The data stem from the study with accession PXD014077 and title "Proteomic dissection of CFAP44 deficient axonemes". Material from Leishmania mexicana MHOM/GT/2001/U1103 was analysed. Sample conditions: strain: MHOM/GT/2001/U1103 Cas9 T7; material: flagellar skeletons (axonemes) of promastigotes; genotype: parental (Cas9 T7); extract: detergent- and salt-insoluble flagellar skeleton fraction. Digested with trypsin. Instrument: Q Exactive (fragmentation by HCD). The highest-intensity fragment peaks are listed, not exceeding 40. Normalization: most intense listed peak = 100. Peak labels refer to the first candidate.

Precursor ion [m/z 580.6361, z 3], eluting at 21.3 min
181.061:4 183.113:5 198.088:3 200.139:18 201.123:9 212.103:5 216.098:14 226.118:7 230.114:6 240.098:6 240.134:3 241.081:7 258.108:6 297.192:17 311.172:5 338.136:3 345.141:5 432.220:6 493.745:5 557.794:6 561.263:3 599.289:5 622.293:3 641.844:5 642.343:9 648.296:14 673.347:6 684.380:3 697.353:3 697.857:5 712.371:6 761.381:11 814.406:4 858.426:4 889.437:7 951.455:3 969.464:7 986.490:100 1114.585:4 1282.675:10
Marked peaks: {"b2-H2O": 183.113, "int. SQ-H2O": 198.088, "int. AK": 200.139, "b2": 201.123, "int. SQ": 216.098, "int. PQ": 226.118, "y2-H2O": 258.108, "int. PAK": 297.192, "b3-H2O": 311.172, "int. SQE": 345.141, "y3": 432.220, "y8 2+": 493.745, "y9 2+": 557.794, "y4": 561.263, "y11 2+": 641.844, "y5": 648.296, "y12-H2O 2+": 697.353, "y12-H2O 2+ iso1": 697.857, "y6": 761.381, "y7": 889.437, "y8-NH3": 969.464, "y8": 986.490, "y9": 1114.585, "y11": 1282.675}
ID: ISQEPAKPQLSEREQ
Certainty: high, 99%
Other possibilities: none found
Modifications: none; Formula: C73H122N22O27; Precursor error: +0.9 ppm; Matched intensity: 78%; Cleavages seen: 9 of 14; From protein: non-specific serine/threonine protein kinase (LMXM_08_29_2570, E9ALG7); Organism: Leishmania mexicana; Observed mass: 1738.886 Da; Termini: one end was not made by the enzyme; Order taken from the database: I1-S2, Q3-E4, P5-A6, R13-Q15